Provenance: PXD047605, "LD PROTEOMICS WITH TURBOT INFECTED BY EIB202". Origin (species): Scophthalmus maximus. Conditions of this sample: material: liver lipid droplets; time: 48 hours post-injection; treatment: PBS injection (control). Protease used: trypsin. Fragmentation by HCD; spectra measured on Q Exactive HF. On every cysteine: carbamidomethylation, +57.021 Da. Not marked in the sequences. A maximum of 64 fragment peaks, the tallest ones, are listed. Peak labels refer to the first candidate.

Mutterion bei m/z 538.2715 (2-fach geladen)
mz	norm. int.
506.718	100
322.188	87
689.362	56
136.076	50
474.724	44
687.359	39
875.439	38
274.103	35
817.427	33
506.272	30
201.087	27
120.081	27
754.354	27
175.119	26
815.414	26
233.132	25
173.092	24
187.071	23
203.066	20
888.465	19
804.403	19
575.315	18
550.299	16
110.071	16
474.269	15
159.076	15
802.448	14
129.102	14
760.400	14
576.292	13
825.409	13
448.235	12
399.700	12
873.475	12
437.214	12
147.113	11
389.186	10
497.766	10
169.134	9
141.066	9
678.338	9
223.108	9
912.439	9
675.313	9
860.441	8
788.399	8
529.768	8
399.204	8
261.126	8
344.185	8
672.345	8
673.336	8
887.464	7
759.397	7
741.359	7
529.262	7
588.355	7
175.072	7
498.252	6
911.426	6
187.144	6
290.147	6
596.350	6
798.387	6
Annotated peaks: 175.119 [y1] | 322.188 [y2] | 437.214 [y3] | 550.299 [y4] | 687.359 [y5] | 344.185 [y5++] | 815.414 [y6] | 261.126 [b2] | 389.186 [b3] | 754.354 [b6] | 798.387 [y6-NH3] | 399.204 [y6-H2O++] | 399.700 [y6-NH3++] | 233.132 [a2] | 506.272 [parent-CH4SO++] | 529.262 [parent-H2O++] | 110.071 [imm. H] | 120.081 [imm. F] | 529.768 [parent-H2O++ isotope]
First choice: M(ox)LQHIDFR (0.99)
Molecular formula: C47H74N14O13S | Calculated monoisotopic mass: 1074.5280 Da | Precursor error: +0.4 ppm | Bond coverage: 6 of 7 | Measured neutral mass: 1074.528 Da | Residues the ladder does not order: M1-L2
Probable co-eluting peptide: SDALNTAIDR [z=2] - 203.066 [b2] | 274.103 [b3] | 290.147 [y2] | 474.269 [y4] | 575.315 [y5] | 689.362 [y6] | 873.475 [y8]